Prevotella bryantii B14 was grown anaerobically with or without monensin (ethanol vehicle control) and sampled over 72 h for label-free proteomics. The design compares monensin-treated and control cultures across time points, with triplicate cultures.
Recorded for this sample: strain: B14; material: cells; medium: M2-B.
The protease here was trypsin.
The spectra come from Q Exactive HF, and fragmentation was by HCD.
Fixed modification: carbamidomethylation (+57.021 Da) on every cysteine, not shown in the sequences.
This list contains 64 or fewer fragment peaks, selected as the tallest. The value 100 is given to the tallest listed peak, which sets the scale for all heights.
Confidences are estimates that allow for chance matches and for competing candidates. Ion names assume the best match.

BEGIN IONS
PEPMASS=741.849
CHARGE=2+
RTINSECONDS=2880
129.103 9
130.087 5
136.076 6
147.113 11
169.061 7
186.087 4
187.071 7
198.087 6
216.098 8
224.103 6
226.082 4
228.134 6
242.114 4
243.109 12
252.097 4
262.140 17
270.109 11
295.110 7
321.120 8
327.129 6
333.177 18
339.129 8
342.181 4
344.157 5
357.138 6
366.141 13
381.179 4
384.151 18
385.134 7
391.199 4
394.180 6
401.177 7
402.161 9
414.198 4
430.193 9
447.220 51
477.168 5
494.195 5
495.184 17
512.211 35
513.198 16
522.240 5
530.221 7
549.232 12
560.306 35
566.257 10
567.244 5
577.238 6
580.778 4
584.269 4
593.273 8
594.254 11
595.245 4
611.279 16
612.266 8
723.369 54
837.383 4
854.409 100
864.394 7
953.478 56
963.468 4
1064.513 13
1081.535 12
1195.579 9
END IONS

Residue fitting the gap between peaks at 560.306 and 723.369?
They sit 163.063 apart, and that matches tyrosine (Y) (residue mass 163.063).

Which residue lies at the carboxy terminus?
Lysine [K].

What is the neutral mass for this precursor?
In daltons, 1481.683, from (m/z − 1.00728) × 2.

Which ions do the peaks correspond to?
- y1, 147.113
- y2, 262.140
- y3, 333.177
- y4, 447.220
- y5, 560.306
- y6, 723.369
- y7, 854.409
- y8, 953.478
- y9, 1081.535
- y10, 1195.579
- b2, 187.071
- b4, 402.161
- b5, 530.221
- y1-18, 129.103
- y1-17, 130.087
- y4-17, 430.193
- y7-17, 837.383
- y9-17, 1064.513
- b2-18, 169.061
- b3-18, 270.109
- b4-18, 384.151
- b4-17, 385.134
- b5-18, 512.211
- b5-17, 513.198
- b6-18, 611.279
- b6-17, 612.266
- internal-NA, 186.087
- internal-TN-18, 198.087
- internal-TN, 216.098
- internal-QV, 228.134
- internal-NQ, 243.109
- internal-MY, 295.110
- internal-NQV, 342.181
- internal-TNQ, 344.157
- internal-YIN, 391.199
- internal-VMY, 394.180
- internal-GTNQ, 401.177
- internal-INAD, 414.198
- internal-QVMY, 522.240
- imm. Y, 136.076

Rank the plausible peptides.
EGTNQVMYINADK
Conf.: near certain